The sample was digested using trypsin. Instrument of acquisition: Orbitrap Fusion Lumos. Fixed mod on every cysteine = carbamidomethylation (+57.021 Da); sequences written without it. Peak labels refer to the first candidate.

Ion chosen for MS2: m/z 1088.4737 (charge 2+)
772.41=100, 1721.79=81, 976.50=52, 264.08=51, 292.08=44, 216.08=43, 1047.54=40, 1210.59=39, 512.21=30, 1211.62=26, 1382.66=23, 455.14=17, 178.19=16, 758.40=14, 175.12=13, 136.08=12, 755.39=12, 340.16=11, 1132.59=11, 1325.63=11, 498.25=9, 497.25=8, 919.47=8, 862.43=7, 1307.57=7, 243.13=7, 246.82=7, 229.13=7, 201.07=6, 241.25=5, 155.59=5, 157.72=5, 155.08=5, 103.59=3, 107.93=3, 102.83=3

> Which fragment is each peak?
y1 +R 175.12
y7 772.41
y8 +F 919.47
y9 +G 976.50
y10 +A 1047.54
y11 +Y 1210.59
y12 +D 1325.63
y13 +G 1382.66
y17 1721.79
b2 +CM 292.08
b3 +Y 455.14
y7-NH3 755.39
a2 264.08
int. PG 155.08
int. PGGQ 340.16
int. PGGQGD 512.21
imm(Y) 136.08

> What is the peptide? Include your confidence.
CMYPGGQGDYAGFPGCGLLR (confidence 99%)